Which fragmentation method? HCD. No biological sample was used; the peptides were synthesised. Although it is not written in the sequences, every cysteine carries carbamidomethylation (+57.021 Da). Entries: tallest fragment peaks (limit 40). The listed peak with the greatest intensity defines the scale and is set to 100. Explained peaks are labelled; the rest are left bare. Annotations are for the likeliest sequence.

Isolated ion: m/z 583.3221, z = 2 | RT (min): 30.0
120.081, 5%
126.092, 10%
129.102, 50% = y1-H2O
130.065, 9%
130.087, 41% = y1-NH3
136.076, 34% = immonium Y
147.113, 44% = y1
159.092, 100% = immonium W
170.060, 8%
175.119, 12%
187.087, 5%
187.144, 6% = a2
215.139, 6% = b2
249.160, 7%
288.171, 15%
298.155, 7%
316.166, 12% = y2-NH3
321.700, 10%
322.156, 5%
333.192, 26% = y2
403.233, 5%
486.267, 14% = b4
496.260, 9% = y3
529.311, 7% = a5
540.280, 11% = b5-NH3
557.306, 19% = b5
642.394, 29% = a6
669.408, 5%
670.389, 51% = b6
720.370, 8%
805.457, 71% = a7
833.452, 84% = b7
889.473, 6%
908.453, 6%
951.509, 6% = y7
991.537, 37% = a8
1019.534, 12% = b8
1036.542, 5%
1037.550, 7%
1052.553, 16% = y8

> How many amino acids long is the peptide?
Length: 9 residues.

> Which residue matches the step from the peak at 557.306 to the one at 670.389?
The peaks are 113.083 apart, matching leucine or isoleucine (L/I) with residue mass 113.084.

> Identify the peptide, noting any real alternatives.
{"ITDRALYWK": "99%"}

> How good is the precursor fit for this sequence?
The theoretical value, m/z 583.3218, yields a relative error of +0.4 ppm.

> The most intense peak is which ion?
At m/z 159.092: immonium W, corresponding to the immonium ion of tryptophan.

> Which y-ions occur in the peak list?
y1, y2, y3, y7 and y8.